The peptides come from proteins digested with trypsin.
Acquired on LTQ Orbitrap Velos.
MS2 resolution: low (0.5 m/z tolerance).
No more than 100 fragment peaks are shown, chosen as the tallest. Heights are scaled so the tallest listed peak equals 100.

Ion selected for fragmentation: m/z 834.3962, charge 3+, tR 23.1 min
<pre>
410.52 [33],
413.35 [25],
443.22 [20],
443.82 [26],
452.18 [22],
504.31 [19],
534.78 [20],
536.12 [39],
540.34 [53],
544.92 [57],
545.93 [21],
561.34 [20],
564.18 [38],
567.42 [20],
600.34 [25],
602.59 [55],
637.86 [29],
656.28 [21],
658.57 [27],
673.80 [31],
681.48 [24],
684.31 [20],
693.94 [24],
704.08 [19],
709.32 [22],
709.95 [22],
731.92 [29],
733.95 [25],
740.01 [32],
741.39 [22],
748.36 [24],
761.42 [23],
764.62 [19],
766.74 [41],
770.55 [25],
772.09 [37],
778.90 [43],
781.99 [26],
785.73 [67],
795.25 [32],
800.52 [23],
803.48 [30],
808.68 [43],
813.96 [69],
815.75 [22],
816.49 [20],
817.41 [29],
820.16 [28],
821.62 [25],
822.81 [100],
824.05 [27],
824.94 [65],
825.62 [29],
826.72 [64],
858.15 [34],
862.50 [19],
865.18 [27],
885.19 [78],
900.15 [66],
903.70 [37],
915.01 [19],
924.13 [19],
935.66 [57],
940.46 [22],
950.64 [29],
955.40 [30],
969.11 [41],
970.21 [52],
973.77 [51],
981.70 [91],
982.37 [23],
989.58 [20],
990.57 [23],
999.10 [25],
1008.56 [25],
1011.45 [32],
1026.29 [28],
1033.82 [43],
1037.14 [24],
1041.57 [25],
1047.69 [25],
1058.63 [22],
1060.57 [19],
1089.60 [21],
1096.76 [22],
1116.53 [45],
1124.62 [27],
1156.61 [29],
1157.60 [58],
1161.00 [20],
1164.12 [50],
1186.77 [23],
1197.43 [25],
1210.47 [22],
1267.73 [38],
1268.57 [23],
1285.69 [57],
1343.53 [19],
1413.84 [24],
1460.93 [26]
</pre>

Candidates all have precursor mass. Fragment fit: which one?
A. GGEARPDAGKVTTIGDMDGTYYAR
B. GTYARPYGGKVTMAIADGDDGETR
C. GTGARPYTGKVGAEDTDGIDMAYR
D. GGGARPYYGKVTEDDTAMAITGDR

Choose C, GTGARPYTGKVGAEDTDGIDMAYR.

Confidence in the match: 0.99
Peaks accounted for: 413.35 y7++; 443.22 b5; 540.34 y4 or b6; 544.92 b11++; 673.80 b14++; 825.62 y7; 900.15 y17++; 924.13 b19++; 940.46 y8; 981.70 y18++ or b20++; 989.58 b10; 1041.57 y9; 1156.61 y10; 1164.12 b23++; 1285.69 y11; 1413.84 y13; 1460.93 b15